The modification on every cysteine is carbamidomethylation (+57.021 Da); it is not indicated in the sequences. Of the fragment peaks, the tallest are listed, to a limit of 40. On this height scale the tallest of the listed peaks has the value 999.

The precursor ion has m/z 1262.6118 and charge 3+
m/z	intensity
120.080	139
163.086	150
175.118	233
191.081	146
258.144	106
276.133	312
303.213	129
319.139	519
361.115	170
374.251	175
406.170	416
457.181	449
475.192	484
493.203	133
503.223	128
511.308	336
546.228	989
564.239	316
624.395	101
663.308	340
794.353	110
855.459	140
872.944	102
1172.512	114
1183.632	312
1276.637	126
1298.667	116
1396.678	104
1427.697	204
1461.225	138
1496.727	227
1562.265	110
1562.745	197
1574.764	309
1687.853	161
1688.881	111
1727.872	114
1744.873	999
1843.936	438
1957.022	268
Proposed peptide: [+43.0058]-FQSSAVMALQEACEAYLVGLFEDTNLCAIHAKR
Estimated confidence: very high, 99%
Other possibilities: nothing close
Modified residues: carbamylation on the N-terminus
Calculated monoisotopic mass: 3784.8011 Da
Precursor mass error: +3.3 ppm
Bonds covered: 22 of 32
Protein's organism: Homo sapiens
Observed mass: 3784.814 Da
Annotated peaks:
m/z 175.118: y1
m/z 303.213: y2
m/z 374.251: y3
m/z 511.308: y4
m/z 624.395: y5
m/z 855.459: y7
m/z 1183.632: y10
m/z 1298.667: y11
m/z 1427.697: y12
m/z 1574.764: y13
m/z 1687.853: y14
m/z 1744.873: y15
m/z 872.944: y15^2
m/z 1843.936: y16
m/z 1957.022: y17
m/z 1461.225: y25^2
m/z 1496.727: y26^2
m/z 1562.265: y27^2
m/z 191.081: b1
m/z 319.139: b2
m/z 406.170: b3
m/z 493.203: b4
m/z 564.239: b5
m/z 663.308: b6
m/z 794.353: b7
m/z 475.192: b4-H2O
m/z 546.228: b5-H2O
m/z 163.086: a1
m/z 258.144: int SAV
m/z 361.115: int EAC
m/z 120.080: imm. F

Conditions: The specimen is from Homo sapiens. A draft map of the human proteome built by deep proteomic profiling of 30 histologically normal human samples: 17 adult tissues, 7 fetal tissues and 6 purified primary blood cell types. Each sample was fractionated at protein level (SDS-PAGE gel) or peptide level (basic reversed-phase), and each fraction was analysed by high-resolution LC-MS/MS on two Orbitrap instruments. Recorded for this sample: clinical group: histologically normal; time: fetal; material: heart; extract: basic reversed-phase peptide fractionation; method: basic reversed-phase fractionation, LTQ Orbitrap Elite; fraction: 17. Enzymatic digestion was performed using trypsin. Fragmentation | HCD.